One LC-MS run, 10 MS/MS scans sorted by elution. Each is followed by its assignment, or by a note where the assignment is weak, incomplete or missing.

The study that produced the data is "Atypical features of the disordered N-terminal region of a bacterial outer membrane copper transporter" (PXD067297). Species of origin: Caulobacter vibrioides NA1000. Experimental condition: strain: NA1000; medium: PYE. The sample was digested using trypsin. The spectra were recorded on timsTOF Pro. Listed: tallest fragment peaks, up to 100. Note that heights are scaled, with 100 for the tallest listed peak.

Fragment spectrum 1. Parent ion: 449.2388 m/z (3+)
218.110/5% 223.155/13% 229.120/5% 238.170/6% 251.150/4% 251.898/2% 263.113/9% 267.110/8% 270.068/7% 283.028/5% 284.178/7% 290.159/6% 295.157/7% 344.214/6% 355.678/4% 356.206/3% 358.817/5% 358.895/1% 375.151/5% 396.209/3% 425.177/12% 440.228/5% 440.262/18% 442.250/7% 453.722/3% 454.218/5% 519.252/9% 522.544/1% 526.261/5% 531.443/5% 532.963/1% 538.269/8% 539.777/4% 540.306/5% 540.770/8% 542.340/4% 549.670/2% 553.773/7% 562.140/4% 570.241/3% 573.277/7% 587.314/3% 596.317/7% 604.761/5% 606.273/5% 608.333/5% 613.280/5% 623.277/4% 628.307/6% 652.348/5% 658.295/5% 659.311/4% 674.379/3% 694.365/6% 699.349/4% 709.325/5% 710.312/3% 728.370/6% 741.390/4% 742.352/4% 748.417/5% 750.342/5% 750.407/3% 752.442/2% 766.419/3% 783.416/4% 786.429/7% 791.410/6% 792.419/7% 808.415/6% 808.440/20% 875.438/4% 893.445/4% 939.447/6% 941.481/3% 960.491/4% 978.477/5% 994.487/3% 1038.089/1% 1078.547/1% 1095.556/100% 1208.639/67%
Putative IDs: {"HITGEPDRPPAR": "very high"}
Calculated monoisotopic mass: 1344.6898 Da
Measured neutral mass: 1344.695 Da
Matched peaks: 223.155 = a2, 251.150 = b2, 396.209 = y7-NH3++, 440.262 = y4, 453.722 = b8++, 538.269 = b5, 539.777 = y10-NH3++, 596.317 = y11-NH3++, 694.365 = y6-NH3, 750.342 = b7, 791.410 = y7-NH3, 808.440 = y7, 1095.556 = y10, 1208.639 = y11

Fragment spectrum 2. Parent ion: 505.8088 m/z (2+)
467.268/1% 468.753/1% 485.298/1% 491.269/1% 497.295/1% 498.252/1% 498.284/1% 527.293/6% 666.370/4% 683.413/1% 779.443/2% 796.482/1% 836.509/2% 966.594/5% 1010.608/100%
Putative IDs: {"TLIRPPASR": "high"}
Calculated monoisotopic mass: 1009.6033 Da
Measured neutral mass: 1009.603 Da
Matched peaks: 497.295 = p-NH3++, 527.293 = y5, 666.370 = y6-NH3, 779.443 = y7-NH3, 796.482 = y7, 836.509 = b8, 1010.608 = p

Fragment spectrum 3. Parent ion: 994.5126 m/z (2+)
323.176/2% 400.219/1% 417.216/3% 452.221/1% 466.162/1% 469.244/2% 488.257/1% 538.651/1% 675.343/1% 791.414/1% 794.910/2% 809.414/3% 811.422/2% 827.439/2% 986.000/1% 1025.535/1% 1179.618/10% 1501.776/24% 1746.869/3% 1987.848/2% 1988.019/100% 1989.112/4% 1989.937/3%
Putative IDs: {"QLASSPPQPGPTPALEQGGR": "high"}
Calculated monoisotopic mass: 1987.0123 Da
Measured neutral mass: 1987.011 Da
Matched peaks: 400.219 = b4, 417.216 = y4, 469.244 = b5-H2O, 791.414 = b8-H2O, 794.910 = y16++, 809.414 = b8, 827.439 = y8, 986.000 = p-NH3++, 1025.535 = y10, 1179.618 = y12, 1501.776 = y15, 1746.869 = y18, 1988.019 = p

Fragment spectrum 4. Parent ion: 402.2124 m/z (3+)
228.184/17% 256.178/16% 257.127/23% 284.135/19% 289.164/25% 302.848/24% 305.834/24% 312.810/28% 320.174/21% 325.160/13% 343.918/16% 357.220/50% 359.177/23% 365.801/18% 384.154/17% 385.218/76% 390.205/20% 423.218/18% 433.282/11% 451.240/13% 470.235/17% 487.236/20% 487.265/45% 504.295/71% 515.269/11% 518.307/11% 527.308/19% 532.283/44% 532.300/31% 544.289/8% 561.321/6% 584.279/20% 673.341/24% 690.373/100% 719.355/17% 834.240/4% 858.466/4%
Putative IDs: {"RVEFWPASGR": "very high"}
Calculated monoisotopic mass: 1203.6149 Da
Measured neutral mass: 1203.615 Da
Matched peaks: 228.184 = a2, 256.178 = b2, 357.220 = a3, 385.218 = b3, 390.205 = y4, 470.235 = y5-NH3, 487.265 = y5, 504.295 = a4, 515.269 = b4-NH3, 532.283 = b4, 673.341 = y6

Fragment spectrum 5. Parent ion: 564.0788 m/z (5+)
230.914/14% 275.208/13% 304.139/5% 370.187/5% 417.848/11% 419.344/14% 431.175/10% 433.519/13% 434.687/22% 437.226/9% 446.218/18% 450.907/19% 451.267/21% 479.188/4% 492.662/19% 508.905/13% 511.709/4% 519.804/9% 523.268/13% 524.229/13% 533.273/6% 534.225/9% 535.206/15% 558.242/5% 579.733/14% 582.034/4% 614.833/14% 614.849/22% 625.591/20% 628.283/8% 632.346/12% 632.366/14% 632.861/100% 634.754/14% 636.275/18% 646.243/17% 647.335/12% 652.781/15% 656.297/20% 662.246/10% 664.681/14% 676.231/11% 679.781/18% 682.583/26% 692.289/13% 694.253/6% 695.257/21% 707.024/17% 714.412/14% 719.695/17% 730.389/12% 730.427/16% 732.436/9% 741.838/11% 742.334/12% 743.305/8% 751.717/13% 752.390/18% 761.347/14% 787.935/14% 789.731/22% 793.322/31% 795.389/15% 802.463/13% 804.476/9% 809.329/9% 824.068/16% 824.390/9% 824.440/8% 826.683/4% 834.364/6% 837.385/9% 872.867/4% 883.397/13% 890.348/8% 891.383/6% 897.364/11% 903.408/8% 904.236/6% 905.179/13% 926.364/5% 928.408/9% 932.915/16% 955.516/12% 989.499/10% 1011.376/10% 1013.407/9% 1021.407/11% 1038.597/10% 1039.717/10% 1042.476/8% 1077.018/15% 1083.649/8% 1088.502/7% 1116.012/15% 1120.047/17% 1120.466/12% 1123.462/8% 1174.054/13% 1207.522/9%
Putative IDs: {"AQFSMVYDHYDPVPQHVADEVIKK": "high"}
Calculated monoisotopic mass: 2815.3640 Da
Measured neutral mass: 2815.358 Da
Matched peaks: 275.208 = y2, 451.267 = y8++, 519.804 = y9++, 632.366 = y11++, 714.412 = y6-NH3, 730.427 = y13++, 787.935 = y14++, 802.463 = y7, 824.068 = y21+++, 1038.597 = y9, 1077.018 = y18++

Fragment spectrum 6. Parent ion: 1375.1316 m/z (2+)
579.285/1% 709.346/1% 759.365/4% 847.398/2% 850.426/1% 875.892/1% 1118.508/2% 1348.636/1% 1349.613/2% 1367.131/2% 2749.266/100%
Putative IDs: {"YTNTVTGLTYATDVMGASGSPDVSADR": "low"}
Measured neutral mass: 2748.249 Da
Matched peaks: 579.285 = b5, 759.365 = y7, 850.426 = b8, 1118.508 = y12, 1348.636 = y14, 2749.266 = p

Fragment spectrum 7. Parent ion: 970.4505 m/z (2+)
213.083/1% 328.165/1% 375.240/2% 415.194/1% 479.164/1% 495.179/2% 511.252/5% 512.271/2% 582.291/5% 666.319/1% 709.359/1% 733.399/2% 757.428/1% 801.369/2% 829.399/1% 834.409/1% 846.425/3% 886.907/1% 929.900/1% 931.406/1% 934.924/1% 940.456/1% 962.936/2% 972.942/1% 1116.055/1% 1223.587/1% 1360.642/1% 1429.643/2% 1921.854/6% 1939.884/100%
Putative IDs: {"APDAGVAM[+15.9949]AMYNLDESIR": "low", "APDAGVAMAM[+15.9949]YNLDESIR": "low"}
The fragments leave the site open.
Measured neutral mass: 1938.886 Da
Matched peaks for the first candidate: 375.240 = y3, 511.252 = b6, 582.291 = b7, 829.399 = y7-NH3, 846.425 = y7, 931.406 = b10, 934.924 = y17++, 1429.643 = y12, 1939.884 = p

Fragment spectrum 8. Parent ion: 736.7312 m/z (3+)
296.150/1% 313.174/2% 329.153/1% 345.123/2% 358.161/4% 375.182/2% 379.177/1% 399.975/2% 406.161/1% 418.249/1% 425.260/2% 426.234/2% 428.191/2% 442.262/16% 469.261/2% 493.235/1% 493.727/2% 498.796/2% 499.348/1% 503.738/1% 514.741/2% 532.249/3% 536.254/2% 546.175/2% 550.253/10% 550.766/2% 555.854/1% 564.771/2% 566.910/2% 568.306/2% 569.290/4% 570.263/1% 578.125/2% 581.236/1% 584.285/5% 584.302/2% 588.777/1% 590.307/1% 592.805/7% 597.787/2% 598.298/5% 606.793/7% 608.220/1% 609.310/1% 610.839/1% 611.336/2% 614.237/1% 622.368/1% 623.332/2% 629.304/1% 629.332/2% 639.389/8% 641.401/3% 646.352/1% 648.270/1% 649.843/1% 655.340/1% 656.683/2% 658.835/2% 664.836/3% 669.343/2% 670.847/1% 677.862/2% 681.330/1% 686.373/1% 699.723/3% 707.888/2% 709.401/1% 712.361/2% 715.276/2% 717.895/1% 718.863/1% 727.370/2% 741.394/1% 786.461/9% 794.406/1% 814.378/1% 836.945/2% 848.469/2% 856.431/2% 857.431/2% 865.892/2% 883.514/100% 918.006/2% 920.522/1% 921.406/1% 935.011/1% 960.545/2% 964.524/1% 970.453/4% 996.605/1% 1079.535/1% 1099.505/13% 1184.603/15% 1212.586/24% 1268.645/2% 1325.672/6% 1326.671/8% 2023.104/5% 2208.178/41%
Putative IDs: {"GGASTERPVDELLPFTLIHR": "high"}
Calculated monoisotopic mass: 2207.1699 Da
Measured neutral mass: 2207.172 Da
Matched peaks: 358.161 = internal DEL, 425.260 = y3, 442.262 = y7++, 498.796 = y8++, 550.253 = b11++, 597.787 = b12-H2O++, 606.793 = b12++, 622.368 = y5-NH3, 639.389 = y5, 709.401 = internal PFTLIH, 717.895 = y12-H2O++, 786.461 = y6, 883.514 = y7, 918.006 = y15++, 970.453 = b10, 996.605 = y8, 1099.505 = b11, 1212.586 = b12, 1325.672 = b13, 1326.671 = b13 isotope, 2023.104 = y17, 2208.178 = p

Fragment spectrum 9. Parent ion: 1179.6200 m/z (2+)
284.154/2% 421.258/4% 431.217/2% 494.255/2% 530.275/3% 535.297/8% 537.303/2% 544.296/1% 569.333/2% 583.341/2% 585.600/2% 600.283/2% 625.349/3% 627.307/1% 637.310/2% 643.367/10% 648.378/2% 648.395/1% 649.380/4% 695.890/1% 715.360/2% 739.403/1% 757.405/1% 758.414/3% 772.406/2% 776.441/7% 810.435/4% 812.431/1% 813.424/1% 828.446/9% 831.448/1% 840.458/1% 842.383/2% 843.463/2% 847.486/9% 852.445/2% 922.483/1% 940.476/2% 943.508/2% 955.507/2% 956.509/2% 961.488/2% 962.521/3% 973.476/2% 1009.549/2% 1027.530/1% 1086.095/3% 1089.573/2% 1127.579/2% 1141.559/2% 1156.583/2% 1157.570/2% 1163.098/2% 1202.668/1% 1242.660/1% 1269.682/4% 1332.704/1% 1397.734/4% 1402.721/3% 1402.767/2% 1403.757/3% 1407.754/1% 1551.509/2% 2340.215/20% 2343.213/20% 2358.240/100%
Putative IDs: {"STIEVLNAQAELQNAQINFVR": "very high"}
Calculated monoisotopic mass: 2357.2339 Da
Measured neutral mass: 2357.225 Da
Matched peaks: 421.258 = y3, 431.217 = b4, 530.275 = b5, 535.297 = y4, 625.349 = b6-H2O, 643.367 = b6, 648.378 = y5, 739.403 = b7-H2O, 757.405 = b7, 776.441 = y6, 810.435 = b8-H2O, 828.446 = b8, 847.486 = y7, 955.507 = y17-H2O++, 956.509 = b9, 1009.549 = b10-H2O, 1027.530 = b10, 1089.573 = y9, 1127.579 = y20-NH3++, 1156.583 = b11, 1202.668 = y10, 1269.682 = b12, 1397.734 = b13, 1402.721 = y12, 2358.240 = p

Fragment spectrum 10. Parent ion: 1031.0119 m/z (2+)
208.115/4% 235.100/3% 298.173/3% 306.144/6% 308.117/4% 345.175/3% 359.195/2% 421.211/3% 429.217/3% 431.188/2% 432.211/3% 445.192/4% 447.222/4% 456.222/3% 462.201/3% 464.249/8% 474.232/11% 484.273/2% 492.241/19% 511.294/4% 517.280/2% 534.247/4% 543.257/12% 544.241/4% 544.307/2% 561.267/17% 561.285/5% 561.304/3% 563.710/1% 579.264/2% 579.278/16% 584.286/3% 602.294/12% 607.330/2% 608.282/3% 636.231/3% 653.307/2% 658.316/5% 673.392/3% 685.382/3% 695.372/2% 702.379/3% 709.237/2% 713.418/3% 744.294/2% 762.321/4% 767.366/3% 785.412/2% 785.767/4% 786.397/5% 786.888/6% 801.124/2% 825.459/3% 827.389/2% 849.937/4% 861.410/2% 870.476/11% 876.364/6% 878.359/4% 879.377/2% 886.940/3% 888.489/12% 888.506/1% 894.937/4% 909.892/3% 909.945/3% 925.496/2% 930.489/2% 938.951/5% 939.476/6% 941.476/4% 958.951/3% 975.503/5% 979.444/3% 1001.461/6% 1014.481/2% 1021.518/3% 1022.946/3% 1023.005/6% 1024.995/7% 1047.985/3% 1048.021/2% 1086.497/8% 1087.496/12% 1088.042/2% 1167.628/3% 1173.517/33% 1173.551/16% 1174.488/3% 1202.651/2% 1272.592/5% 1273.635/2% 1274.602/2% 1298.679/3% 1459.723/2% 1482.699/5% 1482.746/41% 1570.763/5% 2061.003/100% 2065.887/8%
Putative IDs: {"SVSAFSPIVSPLNC[+57.0215]PWGDK": "very high"}
Calculated monoisotopic mass: 2060.0037 Da
Measured neutral mass: 2060.009 Da
Matched peaks: 298.173 = internal SPI, 306.144 = internal SAF, 345.175 = b4, 464.249 = a5, 474.232 = b5-H2O, 492.241 = b5, 561.267 = b6-H2O, 579.278 = b6, 584.286 = y5-H2O, 602.294 = y5, 658.316 = b7-H2O, 762.321 = y6, 870.476 = b9-H2O, 876.364 = y7, 888.489 = b9, 975.503 = b10, 1086.497 = y9, 1167.628 = b12-H2O, 1173.551 = y10, 1272.592 = y11, 1459.723 = b14, 1482.746 = y13, 2061.003 = p